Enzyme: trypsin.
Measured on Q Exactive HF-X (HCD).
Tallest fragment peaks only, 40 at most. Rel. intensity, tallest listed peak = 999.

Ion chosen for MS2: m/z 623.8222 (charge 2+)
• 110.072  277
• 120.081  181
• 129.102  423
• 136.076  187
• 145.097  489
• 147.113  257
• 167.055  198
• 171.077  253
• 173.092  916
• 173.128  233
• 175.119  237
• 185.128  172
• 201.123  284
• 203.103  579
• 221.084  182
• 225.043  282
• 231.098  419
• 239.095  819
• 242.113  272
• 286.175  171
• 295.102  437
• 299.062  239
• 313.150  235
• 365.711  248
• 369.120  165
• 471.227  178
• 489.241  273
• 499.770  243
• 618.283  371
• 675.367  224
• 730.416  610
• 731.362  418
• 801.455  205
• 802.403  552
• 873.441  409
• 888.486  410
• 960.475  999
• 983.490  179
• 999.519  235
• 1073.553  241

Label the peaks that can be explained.
147.113,y1
730.416,y6
365.711,y6^2+
801.455,y7
888.486,y8
231.098,b2
129.102,y1-H2O
999.519,y9-NH3
499.770,y9-H2O^2+
203.103,a2
471.227,PEML internal

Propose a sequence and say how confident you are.
TEQSAPEMLIK, very high, 99%